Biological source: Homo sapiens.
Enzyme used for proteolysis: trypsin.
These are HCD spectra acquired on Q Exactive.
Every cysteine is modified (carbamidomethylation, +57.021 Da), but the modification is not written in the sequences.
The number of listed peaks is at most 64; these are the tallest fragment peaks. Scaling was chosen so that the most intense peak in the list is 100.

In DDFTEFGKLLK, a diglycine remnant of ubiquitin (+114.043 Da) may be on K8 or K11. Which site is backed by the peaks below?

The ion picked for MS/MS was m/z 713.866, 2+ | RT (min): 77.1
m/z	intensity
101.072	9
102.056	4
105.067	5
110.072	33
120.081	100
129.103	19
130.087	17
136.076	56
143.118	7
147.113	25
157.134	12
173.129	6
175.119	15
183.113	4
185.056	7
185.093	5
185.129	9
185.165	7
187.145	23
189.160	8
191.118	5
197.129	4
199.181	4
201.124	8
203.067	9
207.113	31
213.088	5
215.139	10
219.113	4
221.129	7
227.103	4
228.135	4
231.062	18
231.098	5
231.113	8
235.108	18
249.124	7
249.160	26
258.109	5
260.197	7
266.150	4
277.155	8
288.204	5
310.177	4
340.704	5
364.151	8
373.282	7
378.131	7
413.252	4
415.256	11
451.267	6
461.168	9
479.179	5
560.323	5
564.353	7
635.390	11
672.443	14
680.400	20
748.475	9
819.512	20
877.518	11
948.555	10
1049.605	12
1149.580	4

Putting the modification on K8 matches y1 at 147.113, y2 at 260.197 and y3 at 373.282; putting it on K11 does not. Position of the modification: K8. Written out: DDFTEFGK(+114.04)LLK.

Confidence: 99%
Assigned peaks:
immonium F: 120.08
y1: 147.11
y6: 819.51
y1-H2O: 129.10
b2: 231.06
y1-NH3: 130.09
y5: 672.44
y8: 1049.61
y7: 948.56
a2: 203.07
b4-H2O: 461.17
DFT internal: 364.15
b3: 378.13
y3: 373.28
y2: 260.20
b4: 479.18
FGK(+114.04)L internal: 560.32
GK(+114.04)L internal: 413.25
immonium E: 102.06